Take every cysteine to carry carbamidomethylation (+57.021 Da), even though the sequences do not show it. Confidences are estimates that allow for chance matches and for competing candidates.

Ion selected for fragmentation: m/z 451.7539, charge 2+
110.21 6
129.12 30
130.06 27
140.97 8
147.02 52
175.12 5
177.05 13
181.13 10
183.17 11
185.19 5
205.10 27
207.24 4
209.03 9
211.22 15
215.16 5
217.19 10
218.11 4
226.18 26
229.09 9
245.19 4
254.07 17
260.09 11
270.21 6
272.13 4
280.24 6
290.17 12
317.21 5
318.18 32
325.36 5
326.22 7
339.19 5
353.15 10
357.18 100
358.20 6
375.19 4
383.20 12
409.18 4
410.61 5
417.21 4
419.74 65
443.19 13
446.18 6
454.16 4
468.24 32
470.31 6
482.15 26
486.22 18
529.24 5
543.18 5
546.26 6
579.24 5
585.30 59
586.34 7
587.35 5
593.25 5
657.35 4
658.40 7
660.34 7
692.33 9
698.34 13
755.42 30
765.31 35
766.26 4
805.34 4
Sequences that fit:
  M(ox)GLVEPLK (prob. 99%)
Molecular formula: C40H71N9O12S
Calculated monoisotopic mass: 901.4943 Da
Precursor mass error: -1.2 ppm
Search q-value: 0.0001
Measured neutral mass: 901.493 Da
Fragment assignments:
110.21 6 unknown
129.12 30 y1-H2O
130.06 27 unknown
140.97 8 unknown
147.02 52 y1
175.12 5 unknown
177.05 13 a2
181.13 10 unknown
183.17 11 unknown
185.19 5 unknown
205.10 27 b2
207.24 4 unknown
209.03 9 unknown
211.22 15 unknown
215.16 5 unknown
217.19 10 unknown
218.11 4 unknown
226.18 26 unknown
229.09 9 unknown
245.19 4 unknown
254.07 17 unknown
260.09 11 y2
270.21 6 unknown
272.13 4 unknown
280.24 6 unknown
290.17 12 a3
317.21 5 unknown
318.18 32 b3
325.36 5 unknown
326.22 7 unknown
339.19 5 y3-H2O
353.15 10 unknown
357.18 100 y3
358.20 6 y3 M+1
375.19 4 unknown
383.20 12 unknown
409.18 4 unknown
410.61 5 unknown
417.21 4 b4
419.74 65 unknown
443.19 13 unknown
446.18 6 unknown
454.16 4 unknown
468.24 32 unknown
470.31 6 unknown
482.15 26 unknown
486.22 18 y4
529.24 5 unknown
543.18 5 unknown
546.26 6 b5
579.24 5 unknown
585.30 59 y5
586.34 7 y5 M+1
587.35 5 unknown
593.25 5 unknown
657.35 4 unknown
658.40 7 unknown
660.34 7 unknown
692.33 9 unknown
698.34 13 y6
755.42 30 y7
765.31 35 unknown
766.26 4 unknown
805.34 4 unknown

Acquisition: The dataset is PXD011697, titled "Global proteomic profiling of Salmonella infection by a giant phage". The material is from Salmonella phage SPN3US. Sample conditions: material: cells; medium: M9CA medium with glucose. The protease here was trypsin. MS used: Orbitrap Fusion Lumos. Fragments were measured at unit resolution, so match them within 0.5 m/z.